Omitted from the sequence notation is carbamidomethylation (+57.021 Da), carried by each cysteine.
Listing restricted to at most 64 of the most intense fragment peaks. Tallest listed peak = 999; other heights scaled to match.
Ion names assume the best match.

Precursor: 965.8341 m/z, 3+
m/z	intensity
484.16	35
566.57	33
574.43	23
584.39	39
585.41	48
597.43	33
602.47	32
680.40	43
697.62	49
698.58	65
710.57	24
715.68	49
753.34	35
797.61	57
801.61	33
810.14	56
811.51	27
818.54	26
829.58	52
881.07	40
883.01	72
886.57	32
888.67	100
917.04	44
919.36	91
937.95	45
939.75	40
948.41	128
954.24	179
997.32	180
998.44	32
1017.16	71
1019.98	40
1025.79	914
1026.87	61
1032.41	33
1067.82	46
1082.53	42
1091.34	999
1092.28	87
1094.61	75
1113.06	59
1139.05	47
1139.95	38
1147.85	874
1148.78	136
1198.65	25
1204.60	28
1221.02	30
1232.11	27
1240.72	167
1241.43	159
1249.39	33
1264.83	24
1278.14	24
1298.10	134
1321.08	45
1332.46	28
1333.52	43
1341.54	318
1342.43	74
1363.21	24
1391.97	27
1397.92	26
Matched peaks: y19²⁺ 1091.34, y18²⁺ 1025.79, y20²⁺ 1147.85, y23²⁺ 1341.54, y17²⁺ 997.32, y21²⁺ 1240.72, y22²⁺ 1298.10, y23-H2O³⁺ 888.67, y15²⁺ 919.36, y13²⁺ 797.61, y4 484.16, y5 597.43
Proposed sequence: LTSNWLMGGVNEYLNK[Label:13C(6)15N(2)]NQVELLDTK[Label:13C(6)15N(2)]
Est. probability: 99%
Formula: C115[13C]12H203N29[15N]4O41S
Calculated mass: 2894.4819 Da
Error: -0.5 ppm
Explained intensity: 60%
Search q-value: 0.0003
From protein: Aspartyl/glutamyl-tRNA(Asn/Gln) amidotransferase subunit B (gatB, A6QIC7)
Residues: 339-363
Precursor neutral mass: 2894.480 Da
Residues the ladder does not order: L1-T2, G9-V10, N11-E12, Y13-E20, L22-K25

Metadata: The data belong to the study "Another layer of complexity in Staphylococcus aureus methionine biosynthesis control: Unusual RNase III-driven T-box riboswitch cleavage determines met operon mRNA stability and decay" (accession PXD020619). In terms of species, the sample is from Staphylococcus aureus subsp. aureus str. Newman. Experimental condition: strain: Newman; material: cells; medium: chemically defined medium without methionine; treatment: methionine addition after methionine deprivation; dose: 10 mM methionine. Peptides were generated by digestion with trypsin. Fragment masses are of low resolution, good to about 0.5 m/z.